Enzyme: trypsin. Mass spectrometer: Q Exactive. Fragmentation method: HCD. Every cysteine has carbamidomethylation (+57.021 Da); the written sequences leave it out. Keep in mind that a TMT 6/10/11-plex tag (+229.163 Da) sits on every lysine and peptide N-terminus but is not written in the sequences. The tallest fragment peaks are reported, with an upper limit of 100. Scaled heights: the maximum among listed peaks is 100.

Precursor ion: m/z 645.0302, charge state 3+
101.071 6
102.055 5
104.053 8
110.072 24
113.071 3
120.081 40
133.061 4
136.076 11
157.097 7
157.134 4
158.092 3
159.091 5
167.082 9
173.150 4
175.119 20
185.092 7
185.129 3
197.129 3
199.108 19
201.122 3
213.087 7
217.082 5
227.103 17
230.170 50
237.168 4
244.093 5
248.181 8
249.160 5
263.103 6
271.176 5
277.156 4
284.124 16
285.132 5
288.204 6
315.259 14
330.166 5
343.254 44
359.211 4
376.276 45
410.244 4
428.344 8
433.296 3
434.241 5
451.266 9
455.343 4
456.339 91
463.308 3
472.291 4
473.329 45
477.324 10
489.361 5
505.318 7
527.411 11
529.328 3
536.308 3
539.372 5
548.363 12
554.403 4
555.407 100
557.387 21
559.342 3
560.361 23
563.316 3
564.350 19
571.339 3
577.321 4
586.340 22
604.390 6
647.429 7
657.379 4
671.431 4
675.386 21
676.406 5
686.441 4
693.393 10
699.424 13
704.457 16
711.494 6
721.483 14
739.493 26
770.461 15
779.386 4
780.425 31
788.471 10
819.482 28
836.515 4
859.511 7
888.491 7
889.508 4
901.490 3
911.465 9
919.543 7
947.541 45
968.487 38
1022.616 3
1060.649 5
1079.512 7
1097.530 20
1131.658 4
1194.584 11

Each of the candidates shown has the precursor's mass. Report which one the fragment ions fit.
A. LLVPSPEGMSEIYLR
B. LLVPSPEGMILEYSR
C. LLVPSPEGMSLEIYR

A - LLVPSPEGMSEIYLR. b and y ions that find a matching peak: 15 for A, 11 for B and 13 for C.

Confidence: near certain
Fragment ions: 175.119 [y1 +R]; 288.204 [y2 +L]; 451.266 [y3 +Y]; 564.350 [y4 +I]; 693.393 [y5 +E]; 780.425 [y6 +S]; 911.465 [y7 +M]; 968.487 [y8 +G]; 1097.530 [y9 +E]; 1194.584 [y10 +P]; 343.254 [b1 +L]; 456.339 [b2 +L]; 555.407 [b3 +V]; 739.493 [b5 +PS]; 1022.616 [b8 +PEG]; 158.092 [y1-NH3]; 271.176 [y2-NH3]; 434.241 [y3-NH3]; 675.386 [y5-H2O]; 1079.512 [y9-H2O]; 721.483 [b5-H2O]; 315.259 [a1]; 428.344 [a2]; 527.411 [a3]; 711.494 [a5]; 157.097 [int. PS-CO]; 167.082 [int. PS-H2O]; 185.092 [int. PS]; 197.129 [int. VP]; 199.108 [int. PE-CO]; 217.082 [int. SE]; 227.103 [int. PE]; 249.160 [int. IY-CO]; 277.156 [int. IY]; 284.124 [int. PEG]; 330.166 [int. SEI]; 102.055 [immonium E]; 104.053 [immonium M]; 136.076 [immonium Y]; 230.170 [whole tag]